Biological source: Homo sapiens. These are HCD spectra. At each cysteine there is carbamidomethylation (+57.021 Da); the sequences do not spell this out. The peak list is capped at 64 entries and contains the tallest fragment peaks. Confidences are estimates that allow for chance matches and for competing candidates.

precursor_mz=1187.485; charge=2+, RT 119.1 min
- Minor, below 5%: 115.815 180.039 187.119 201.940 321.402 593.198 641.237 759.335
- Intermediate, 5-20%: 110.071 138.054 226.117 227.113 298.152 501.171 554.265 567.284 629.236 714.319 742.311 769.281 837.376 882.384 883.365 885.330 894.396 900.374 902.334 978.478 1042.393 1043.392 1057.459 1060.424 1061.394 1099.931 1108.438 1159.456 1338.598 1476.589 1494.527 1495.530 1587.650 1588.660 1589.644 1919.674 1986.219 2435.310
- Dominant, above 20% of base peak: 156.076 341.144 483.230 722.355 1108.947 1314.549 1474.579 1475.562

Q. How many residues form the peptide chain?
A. It has 22 residues.

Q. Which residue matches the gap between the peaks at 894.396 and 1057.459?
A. The spacing comes out at 163.063. That corresponds to tyrosine (Y), residue mass 163.063.

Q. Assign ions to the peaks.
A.
156.076 → y1 +H
227.113 → y2 +A
298.152 → y3 +A
483.230 → y5 +GQ
554.265 → y6 +A
722.355 → y8 +PA
837.376 → y9 +D
894.396 → y10 +G
1057.459 → y11 +Y
1314.549 → y13 +PC
1474.579 → y14 +C
1587.650 → y15 +L
1108.438 → y20++
900.374 → b8
1060.424 → b9 +C
1099.931 → y20-NH3++
641.237 → b6-H2O
769.281 → b7-H2O
882.384 → b8-H2O
883.365 → b8-NH3
1042.393 → b9-H2O
1043.392 → b9-NH3
226.117 → PQ internal
341.144 → PQD internal
501.171 → PQDC internal
593.198 → PCYGD internal
629.236 → PQDCQ internal
110.071 → H immonium
1108.947 → y20++ iso1

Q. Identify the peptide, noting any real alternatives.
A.
1. GTPQDCQLCPCYGDPAAGQAAH (prob. 99%)

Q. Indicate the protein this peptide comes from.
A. Basement membrane-specific heparan sulfate proteoglycan core protein (HSPG2, P98160), residues 1201 to 1222.